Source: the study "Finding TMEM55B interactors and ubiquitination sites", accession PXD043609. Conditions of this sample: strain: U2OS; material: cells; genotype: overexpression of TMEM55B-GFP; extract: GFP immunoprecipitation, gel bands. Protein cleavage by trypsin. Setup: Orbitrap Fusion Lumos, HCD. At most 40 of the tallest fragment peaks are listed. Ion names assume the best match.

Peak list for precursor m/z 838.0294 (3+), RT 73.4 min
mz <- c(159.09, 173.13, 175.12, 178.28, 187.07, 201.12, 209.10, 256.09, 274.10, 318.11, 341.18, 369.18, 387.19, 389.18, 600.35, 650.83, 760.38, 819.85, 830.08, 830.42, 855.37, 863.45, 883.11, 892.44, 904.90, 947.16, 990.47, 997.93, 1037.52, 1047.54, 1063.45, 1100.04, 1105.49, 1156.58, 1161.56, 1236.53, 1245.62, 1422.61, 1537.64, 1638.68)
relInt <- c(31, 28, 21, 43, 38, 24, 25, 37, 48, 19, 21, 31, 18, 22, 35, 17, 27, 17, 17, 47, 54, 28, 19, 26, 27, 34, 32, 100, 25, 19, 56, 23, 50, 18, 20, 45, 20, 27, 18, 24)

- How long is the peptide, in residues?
  It contains 22 residues.

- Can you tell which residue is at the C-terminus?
  It is arginine (R).

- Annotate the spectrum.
  175.12  y1
600.35  y5
760.38  y6
990.47  y8
1105.49  y9
1236.53  y10
1422.61  y11
1537.64  y12
1638.68  y13
819.85  y13++
855.37  y14++
904.90  y15++
997.93  y17++
1063.45  y18++
187.07  b2
274.10  b3
387.19  b4
256.09  b3-H2O
369.18  b4-H2O
173.13  internal SL-CO
201.12  internal SL
318.11  internal MGE
389.18  internal SLMG
159.09  imm. W

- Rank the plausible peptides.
  #1 GESLMGEVATDWMDTEC[Carbamidomethyl]PEAKR, confident, 99%

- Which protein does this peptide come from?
  Neurogenic locus notch homolog protein 3 (NOTCH3, Q9UM47), residues 1710 to 1731.

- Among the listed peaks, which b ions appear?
  b2, b3 and b4.

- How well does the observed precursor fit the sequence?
  The error is -2.1 ppm, given a calculated m/z of 838.0311.